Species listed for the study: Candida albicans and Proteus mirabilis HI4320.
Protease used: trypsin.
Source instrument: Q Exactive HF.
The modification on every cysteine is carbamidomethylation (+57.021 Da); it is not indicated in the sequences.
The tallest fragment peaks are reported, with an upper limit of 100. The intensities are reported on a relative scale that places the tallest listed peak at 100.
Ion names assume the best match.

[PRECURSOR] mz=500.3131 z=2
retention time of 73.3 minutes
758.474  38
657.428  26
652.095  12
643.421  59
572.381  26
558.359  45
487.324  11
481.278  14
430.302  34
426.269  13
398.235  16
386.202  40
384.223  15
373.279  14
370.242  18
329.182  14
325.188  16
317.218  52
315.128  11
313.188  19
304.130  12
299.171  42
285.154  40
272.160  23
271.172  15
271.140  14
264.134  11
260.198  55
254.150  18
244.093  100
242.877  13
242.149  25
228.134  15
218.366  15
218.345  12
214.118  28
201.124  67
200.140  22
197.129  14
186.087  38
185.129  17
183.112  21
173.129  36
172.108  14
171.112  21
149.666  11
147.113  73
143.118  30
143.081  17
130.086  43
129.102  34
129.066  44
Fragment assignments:
b2	129.066
y1-H2O	129.102
y1-NH3	130.086
y1	147.113
b3	242.149
GLT-H2O internal	254.150
y2	260.198
y5-NH3++	271.172
GLT internal	272.160
VAN internal	285.154
ANI internal	299.171
b4-H2O	325.188
y3	373.279
TVAN internal	386.202
y4	487.324
y5	558.359
y6	657.428
y7	758.474
Proposed peptide: AGLTVANIIK, 99%
Molecular formula: C45H82N12O13; Calculated monoisotopic mass: 998.6124 Da; Precursor error: -0.8 ppm; Share of listed intensity explained: 42%; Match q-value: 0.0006; Source protein: Endoribonuclease (tdcF, B4F2L9); Protein's organism: Proteus mirabilis